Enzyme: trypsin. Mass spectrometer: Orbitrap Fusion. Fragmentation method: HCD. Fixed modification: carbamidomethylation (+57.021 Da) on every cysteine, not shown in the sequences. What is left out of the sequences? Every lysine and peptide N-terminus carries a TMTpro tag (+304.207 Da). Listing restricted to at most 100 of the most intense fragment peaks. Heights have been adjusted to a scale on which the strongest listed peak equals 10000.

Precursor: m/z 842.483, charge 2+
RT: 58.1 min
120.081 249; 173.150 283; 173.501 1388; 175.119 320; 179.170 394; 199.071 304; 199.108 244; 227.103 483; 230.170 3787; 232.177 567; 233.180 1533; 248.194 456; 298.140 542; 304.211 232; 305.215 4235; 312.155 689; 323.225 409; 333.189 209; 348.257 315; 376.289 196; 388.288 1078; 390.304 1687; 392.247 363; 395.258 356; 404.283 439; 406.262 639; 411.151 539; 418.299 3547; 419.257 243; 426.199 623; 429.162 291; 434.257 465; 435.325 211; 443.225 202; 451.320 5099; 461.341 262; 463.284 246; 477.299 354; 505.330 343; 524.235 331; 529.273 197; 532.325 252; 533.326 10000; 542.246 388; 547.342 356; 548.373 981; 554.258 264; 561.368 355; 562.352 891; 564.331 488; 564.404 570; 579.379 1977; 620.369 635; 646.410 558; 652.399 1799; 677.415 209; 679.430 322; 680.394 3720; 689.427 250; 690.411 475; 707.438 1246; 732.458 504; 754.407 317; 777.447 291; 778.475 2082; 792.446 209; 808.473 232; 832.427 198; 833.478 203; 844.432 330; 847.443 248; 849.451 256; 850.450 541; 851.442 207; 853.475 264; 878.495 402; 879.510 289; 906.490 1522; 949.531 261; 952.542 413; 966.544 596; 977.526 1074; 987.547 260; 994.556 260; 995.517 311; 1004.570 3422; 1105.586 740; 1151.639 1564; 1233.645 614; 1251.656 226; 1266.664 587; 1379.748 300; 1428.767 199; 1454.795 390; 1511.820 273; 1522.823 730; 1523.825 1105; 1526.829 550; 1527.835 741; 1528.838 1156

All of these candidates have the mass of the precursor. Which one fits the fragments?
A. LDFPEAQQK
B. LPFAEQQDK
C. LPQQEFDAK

Option A. b and y ions matched: 15 for A, 4 for B and 4 for C.

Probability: 99%
Peak assignments: 533.33 b2, 451.32 y1, 305.22 intact tag, 680.39 b3, 418.30 b1, 1004.57 y6, 778.48 y4, 579.38 y2, 652.40 a3, 390.30 a1, 1151.64 y7, 906.49 b5, 707.44 y3, 977.53 b6, 562.35 y2-NH3, 1105.59 b7, 426.20 PEAQ internal, 1233.65 b8, 1266.66 y8, 298.14 PEA internal, 227.10 PE internal, 690.41 y3-NH3, 878.50 a5, 561.37 y2-H2O, 505.33 a2, 777.45 b4, 554.26 PEAQQ internal, 949.53 a6, 987.55 y6-NH3, 689.43 y3-H2O, 120.08 imm F, 199.11 PE-CO internal, 833.48 p-H2O^2